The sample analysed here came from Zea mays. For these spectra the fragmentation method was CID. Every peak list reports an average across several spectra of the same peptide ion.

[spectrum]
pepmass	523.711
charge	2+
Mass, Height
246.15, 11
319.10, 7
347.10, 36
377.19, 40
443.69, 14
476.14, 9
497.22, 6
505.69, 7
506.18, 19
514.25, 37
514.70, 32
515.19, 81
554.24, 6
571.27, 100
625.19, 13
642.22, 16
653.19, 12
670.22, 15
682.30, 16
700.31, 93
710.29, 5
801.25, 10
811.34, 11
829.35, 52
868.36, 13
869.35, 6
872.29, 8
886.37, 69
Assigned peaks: y2 = 246.15; y3 = 377.19; y4 = 514.25; y5 = 571.27; y6 = 700.31; y7 = 829.35; y8 = 886.37; y8^2+ = 443.69; b3 = 347.10; b4 = 476.14; b6 = 670.22; b7 = 801.25; b8 = 872.29; y4-NH3 = 497.22; y5-NH3 = 554.24; y6-H2O = 682.30; y7-H2O = 811.34; y8-H2O = 868.36; y8-NH3 = 869.35; a3 = 319.10; a6 = 642.22; precursor-H2O^2+ = 514.70; precursor-NH3^2+ = 515.19
Likeliest peptide: C(cam)GEEGHMAR (prob. 0.99)
PTMs: carbamidomethylation on C1; Monoisotopic mass: 1045.4069 Da; Intensity explained: 92%; Order not shown by the fragments: none